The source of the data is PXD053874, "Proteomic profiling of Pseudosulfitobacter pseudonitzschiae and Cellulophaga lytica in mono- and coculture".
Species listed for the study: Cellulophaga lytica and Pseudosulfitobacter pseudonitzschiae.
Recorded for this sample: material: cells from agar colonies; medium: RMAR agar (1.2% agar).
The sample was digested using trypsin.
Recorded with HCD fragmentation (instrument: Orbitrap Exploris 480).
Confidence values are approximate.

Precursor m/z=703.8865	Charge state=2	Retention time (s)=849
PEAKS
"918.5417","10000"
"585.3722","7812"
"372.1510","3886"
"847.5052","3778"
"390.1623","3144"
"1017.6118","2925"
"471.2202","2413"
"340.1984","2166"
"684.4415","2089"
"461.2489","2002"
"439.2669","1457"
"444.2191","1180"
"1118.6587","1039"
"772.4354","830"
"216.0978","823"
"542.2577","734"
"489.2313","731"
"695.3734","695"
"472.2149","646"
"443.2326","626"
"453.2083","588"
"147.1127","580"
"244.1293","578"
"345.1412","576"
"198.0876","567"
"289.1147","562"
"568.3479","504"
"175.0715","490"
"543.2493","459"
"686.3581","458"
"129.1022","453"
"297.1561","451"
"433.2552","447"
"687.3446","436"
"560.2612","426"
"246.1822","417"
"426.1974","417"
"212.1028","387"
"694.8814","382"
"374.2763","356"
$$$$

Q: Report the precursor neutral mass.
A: Neutral mass = 2 × (m/z − 1.00728) = 1405.758 Da.

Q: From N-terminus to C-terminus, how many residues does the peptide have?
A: Number of residues: 13.

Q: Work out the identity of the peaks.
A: 129.1022 = y1-H2O | 147.1127 = y1 | 175.0715 = b2 | 198.0876 = internal NT-H2O | 212.1028 = internal PN | 216.0978 = internal NT | 246.1822 = y2 | 289.1147 = b3 | 340.1984 = internal PNK | 372.1510 = b4-H2O | 374.2763 = y3 | 390.1623 = b4 | 439.2669 = internal VPNK | 471.2202 = b5-H2O | 489.2313 = b5 | 542.2577 = b6-H2O | 568.3479 = y5-NH3 | 585.3722 = y5 | 684.4415 = y6 | 694.8814 = p-H2O++ | 695.3734 = p-NH3++ | 847.5052 = y7 | 918.5417 = y8 | 1017.6118 = y9 | 1118.6587 = y10

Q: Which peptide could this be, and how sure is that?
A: SSNTVAYVPNKVK (0.99)

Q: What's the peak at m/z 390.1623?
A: The peak at m/z 390.1623 belongs to b4, i.e. the first 4 residues (SSNT), charge 1+.